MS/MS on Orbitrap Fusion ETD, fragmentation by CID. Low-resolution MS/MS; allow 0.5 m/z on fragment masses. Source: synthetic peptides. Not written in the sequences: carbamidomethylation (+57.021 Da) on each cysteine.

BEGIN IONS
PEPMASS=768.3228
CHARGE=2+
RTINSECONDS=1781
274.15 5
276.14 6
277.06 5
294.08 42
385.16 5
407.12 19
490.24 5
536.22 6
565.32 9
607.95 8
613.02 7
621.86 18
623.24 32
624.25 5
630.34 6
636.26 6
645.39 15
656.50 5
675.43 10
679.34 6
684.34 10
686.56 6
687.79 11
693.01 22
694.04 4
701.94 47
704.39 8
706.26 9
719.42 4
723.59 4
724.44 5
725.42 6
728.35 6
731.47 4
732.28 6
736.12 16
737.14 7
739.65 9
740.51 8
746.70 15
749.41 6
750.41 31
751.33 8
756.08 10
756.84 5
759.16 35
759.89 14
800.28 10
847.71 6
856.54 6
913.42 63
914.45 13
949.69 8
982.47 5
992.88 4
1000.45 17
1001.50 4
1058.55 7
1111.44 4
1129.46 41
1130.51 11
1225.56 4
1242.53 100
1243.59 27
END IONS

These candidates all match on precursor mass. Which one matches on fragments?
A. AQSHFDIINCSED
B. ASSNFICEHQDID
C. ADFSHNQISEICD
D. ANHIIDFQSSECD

ADFSHNQISEICD, option C. Compare the matched b and y ions: 4 for A, 4 for B, 14 for C and 6 for D.

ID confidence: almost certain
Marked peaks:
ion	m/z
y2+	294.08
y3+	407.12
y4+	536.22
b10++	565.32
b11++	621.86
y5+	623.24
y5+ 13C	624.25
y11++	675.43
b12++	701.94
prec-H2O++	759.16
b7+	800.28
b8+	913.42
b8+ 13C	914.45
b9-H2O+	982.47
b9+	1000.45
b9+ 13C	1001.50
b10-H2O+	1111.44
b10+	1129.46
b10+ 13C	1130.51
b11-NH3+	1225.56
b11+	1242.53
b11+ 13C	1243.59